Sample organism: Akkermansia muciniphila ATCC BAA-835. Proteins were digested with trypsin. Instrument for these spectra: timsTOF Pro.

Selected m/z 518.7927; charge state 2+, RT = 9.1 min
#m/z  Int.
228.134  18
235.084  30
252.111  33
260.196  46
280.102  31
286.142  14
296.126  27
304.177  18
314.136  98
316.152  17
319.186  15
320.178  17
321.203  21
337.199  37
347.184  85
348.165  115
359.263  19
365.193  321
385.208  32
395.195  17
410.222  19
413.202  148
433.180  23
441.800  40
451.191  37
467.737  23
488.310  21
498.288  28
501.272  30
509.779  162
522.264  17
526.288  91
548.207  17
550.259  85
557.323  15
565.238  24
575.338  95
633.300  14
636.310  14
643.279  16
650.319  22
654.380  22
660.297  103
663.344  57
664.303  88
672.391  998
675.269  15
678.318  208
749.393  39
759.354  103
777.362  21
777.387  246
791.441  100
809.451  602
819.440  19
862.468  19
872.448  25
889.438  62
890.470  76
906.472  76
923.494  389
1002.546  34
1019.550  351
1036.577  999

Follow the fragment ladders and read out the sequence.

The 2+ precursor ion, m/z 518.7927, has neutral mass 1035.571 Da.

y series (read from the C-terminus; start 19.018, water plus a proton):
y2 260.196: +241.178 = a gap, perhaps K + L/I
y3 359.263: +99.067 = V
y4 488.310: +129.047 = E
y5 575.338: +87.028 = S
y6 672.391: +97.053 = P
y7 809.451: +137.060 = H
y8 923.494: +114.043 = N
Delta mass, final y ion to intact peptide (MH+): 113.08 = L/I

Reading the b ions from the N-terminus, with a proton (1.007) as the start:
b2 228.134: +227.127 = a gap, perhaps A + R, or L/I + N, or Q + V
b3 365.193: +137.059 = H
b? 678.318: +313.125 = an unresolved gap
b? 777.387: +99.069 = V
b? 890.470: +113.083 = L/I
What is left from the last b ion to MH+ less water: 128.10 = K

The peptide in the match is INHPSEVLK, at 1035.571 Da by calculation. These steps cannot tell L from I.

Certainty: very strong, 99%
Marked peaks: 1036.577 parent; 672.391 y6; 809.451 y7; 923.494 y8; 365.193 b3; 777.387 b7; 678.318 b6; 413.202 int PSEV; 348.165 b3-NH3; 791.441 y7-H2O; 314.136 int PSE; 575.338 y5; 526.288 int PSEVL; 347.184 b3-H2O; 906.472 y8-NH3; 890.470 b8; 260.196 y2; 749.393 a7; 451.191 int HPSE; 337.199 a3; 296.126 int PSE-H2O; 654.380 y6-H2O; 488.310 y4; 359.263 y3; 228.134 b2; 316.152 int SEV; 557.323 y5-H2O